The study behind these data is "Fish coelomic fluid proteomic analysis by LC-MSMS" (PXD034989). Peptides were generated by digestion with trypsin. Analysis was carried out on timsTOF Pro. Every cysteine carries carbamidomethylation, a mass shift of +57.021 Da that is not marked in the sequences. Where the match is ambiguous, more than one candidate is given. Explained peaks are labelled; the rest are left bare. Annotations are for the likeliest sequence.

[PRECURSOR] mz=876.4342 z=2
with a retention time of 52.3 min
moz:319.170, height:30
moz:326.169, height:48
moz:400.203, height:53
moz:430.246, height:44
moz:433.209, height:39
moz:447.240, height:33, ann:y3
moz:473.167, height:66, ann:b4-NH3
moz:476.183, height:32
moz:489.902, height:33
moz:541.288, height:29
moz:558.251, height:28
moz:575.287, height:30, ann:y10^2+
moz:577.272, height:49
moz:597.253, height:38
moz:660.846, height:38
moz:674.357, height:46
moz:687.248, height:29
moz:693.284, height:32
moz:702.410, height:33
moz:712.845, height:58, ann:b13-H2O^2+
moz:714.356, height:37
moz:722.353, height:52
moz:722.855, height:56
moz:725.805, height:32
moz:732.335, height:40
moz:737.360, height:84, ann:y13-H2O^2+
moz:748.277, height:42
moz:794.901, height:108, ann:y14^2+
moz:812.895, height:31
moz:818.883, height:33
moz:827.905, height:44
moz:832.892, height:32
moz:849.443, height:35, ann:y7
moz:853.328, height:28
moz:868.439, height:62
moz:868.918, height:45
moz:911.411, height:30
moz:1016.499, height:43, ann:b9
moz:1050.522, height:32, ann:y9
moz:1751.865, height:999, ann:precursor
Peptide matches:
1. YPDNLVNSLTTSHYK, 0.90
Modified residues: none
Bonds covered: 6 of 14
Neutral mass: 1750.854 Da